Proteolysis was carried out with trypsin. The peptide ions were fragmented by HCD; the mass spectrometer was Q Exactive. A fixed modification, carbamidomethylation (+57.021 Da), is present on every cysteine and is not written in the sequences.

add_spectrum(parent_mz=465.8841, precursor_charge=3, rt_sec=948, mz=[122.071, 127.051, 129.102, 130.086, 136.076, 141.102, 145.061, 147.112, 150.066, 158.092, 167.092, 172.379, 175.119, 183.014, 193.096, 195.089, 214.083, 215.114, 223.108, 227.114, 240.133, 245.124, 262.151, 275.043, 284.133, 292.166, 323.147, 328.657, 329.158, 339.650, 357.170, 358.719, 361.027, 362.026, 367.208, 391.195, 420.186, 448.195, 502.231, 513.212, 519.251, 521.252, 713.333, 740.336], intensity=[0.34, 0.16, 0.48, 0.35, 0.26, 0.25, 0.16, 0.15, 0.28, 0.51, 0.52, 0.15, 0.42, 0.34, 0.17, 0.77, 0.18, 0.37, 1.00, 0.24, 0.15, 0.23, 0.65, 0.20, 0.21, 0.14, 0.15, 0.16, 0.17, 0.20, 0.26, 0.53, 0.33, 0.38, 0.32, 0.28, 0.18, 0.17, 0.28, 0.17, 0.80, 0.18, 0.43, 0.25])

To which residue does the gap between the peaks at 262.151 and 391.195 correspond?
Taking the difference yields 129.044, in agreement with glutamate (E), residue mass 129.043.

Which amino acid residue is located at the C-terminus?
Arginine, R.

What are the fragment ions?
* 175.119 = y1+
* 262.151 = y2+
* 391.195 = y3+
* 519.251 = y4+
* 328.657 = y5++
* 713.333 = y6+
* 357.170 = y6++
* 145.061 = b2+
* 513.212 = b6+
* 740.336 = b9+
* 158.092 = y1-NH3+
* 245.124 = y2-NH3+
* 502.231 = y4-NH3+
* 127.051 = b2-H2O+
* 323.147 = int. GHQ

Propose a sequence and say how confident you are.
GSGHSSGLGHQESR (prob. 99%)

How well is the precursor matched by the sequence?
We calculate m/z 465.8835, so the error is +1.3 ppm.

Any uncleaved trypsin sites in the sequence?
No missed sites.